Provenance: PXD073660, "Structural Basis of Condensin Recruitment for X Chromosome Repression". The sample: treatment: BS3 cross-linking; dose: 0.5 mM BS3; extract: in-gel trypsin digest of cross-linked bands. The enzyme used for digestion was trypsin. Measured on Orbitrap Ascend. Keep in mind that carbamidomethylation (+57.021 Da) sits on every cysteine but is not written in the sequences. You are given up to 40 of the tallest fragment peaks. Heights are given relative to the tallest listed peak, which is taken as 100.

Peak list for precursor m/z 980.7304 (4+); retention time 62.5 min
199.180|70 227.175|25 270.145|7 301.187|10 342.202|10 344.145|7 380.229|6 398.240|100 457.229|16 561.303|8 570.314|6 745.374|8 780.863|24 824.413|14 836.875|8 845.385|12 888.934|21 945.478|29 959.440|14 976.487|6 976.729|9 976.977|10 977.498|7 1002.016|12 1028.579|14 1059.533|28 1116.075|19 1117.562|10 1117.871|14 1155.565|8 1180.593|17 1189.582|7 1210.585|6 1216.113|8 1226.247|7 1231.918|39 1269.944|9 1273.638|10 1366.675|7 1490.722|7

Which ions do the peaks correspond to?
301.19 is y3+; 398.24 is y4+; 561.30 is y5+; 1028.58 is y9+; 745.37 is y12++; 824.41 is y14++; 888.93 is y15++; 945.48 is y16++; 1002.02 is y17++; 1059.53 is y18++; 1116.08 is y19++; 1180.59 is y20++; 1216.11 is y21++; 1231.92 is y32+++; 227.18 is b2+; 342.20 is b3+; 457.23 is b4+; 570.31 is b5+; 1189.58 is b10+; 780.86 is b14++; 845.39 is b15++; 959.44 is b17++; 380.23 is y4-H2O+; 836.88 is b15-NH3++; 199.18 is a2+; 344.15 is internal-IDD

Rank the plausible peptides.
IIDDLENKTM(+15.99)ADNAELDIIESAWM(+15.99)QPEKLYPPGK [98%]